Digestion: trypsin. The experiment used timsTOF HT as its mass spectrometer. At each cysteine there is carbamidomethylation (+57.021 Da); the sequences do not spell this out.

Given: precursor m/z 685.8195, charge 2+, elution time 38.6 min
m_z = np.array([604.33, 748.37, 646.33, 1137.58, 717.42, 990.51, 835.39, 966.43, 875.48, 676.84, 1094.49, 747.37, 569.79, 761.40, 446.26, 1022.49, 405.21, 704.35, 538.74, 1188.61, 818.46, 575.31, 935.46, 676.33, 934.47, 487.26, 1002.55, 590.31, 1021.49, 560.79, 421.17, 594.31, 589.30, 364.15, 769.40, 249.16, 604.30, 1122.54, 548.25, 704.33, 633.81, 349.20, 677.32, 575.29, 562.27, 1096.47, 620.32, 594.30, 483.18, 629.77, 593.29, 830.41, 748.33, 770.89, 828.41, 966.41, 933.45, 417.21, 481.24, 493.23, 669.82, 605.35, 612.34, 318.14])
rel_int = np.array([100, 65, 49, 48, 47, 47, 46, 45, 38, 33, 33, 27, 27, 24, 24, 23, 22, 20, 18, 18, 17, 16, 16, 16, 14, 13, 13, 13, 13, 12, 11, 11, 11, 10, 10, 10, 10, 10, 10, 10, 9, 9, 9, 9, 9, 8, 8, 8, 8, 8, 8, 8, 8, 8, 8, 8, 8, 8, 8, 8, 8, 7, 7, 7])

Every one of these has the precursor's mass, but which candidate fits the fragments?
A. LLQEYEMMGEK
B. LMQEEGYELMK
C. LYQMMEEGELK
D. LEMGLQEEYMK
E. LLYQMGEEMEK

Option C, LYQMMEEGELK.

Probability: 99%
Identified fragments: {"a2": 249.16, "b3": 405.21, "y4": 446.26, "y9-H2O 2+": 538.74, "y5": 575.31, "y6": 704.35, "y7": 835.39, "y8": 966.43, "y9": 1094.49}